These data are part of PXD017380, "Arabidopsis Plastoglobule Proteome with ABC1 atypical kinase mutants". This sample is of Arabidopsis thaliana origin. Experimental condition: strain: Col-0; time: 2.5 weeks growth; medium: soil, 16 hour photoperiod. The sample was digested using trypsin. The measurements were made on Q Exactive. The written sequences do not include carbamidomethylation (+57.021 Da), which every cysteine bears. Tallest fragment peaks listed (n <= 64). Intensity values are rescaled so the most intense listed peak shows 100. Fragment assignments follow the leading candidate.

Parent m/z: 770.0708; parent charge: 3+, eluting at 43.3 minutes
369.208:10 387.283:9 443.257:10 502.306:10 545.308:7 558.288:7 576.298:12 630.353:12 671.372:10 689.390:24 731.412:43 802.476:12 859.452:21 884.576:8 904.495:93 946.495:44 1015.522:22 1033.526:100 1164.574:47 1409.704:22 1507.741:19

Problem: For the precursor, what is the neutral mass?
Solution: Computed: 2307.191 Da. Method: (m/z − 1.00728) × 3.

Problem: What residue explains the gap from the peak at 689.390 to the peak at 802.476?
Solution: They sit 113.086 apart, and that matches leucine or isoleucine (L/I) (residue mass 113.084).

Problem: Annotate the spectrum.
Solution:
502.31,y4
630.35,y5 +Q
731.41,y6 +T
859.45,y7 +Q
946.50,y8 +S
1033.53,y9 +S
1164.57,y10 +M
576.30,b5
689.39,b6 +L
802.48,b7 +L
1015.52,y9-H2O
558.29,b5-H2O
671.37,b6-H2O

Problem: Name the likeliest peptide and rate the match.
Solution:
1. VFISELLVDQMSSQTQDVIR 0.99

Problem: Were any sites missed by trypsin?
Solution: Zero.

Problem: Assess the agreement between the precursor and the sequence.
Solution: Since the calculated m/z is 770.0666, the error works out to +5.4 ppm.

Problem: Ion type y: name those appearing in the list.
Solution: y4, y5, y6, y7, y8, y9 and y10.